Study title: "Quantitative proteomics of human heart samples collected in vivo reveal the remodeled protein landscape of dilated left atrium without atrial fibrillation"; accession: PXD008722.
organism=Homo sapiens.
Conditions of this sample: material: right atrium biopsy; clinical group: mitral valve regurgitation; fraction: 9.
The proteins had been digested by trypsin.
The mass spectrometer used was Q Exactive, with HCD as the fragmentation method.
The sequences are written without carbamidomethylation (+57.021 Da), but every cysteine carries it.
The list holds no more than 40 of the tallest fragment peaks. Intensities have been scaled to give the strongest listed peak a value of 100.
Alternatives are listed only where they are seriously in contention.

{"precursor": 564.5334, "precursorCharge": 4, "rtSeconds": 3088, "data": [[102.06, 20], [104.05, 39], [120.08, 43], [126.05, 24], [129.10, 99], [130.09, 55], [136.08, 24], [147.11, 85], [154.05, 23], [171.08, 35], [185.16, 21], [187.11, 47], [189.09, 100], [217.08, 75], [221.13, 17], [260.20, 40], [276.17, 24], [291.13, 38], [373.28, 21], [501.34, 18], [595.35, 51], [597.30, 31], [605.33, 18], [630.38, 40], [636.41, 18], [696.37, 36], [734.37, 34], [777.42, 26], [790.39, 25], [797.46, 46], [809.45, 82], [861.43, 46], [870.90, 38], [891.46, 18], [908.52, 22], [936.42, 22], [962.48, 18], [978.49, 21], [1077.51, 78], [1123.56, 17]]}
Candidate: SEFKLELDDVTSNM(+15.99)EQIIK [almost certain]
Mods: oxidation on M14
Chemical formula: C97H159N23O36S
Error: +0.3 ppm
Share of listed intensity explained: 57%
Bonds covered: 13 of 18
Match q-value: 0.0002
Identified fragments: Imm-E 102.06, Imm-M 104.05, Imm-F 120.08, y1-H2O 129.10, y1-NH3 130.09, y1 147.11, a2 189.09, b2 217.08, y2 260.20, FK internal 276.17, y3 373.28, y4 501.34, b5 605.33, y5 630.38, b6 734.37, y6 777.42, y7 891.46, b8 962.48, y8 978.49, b9 1077.51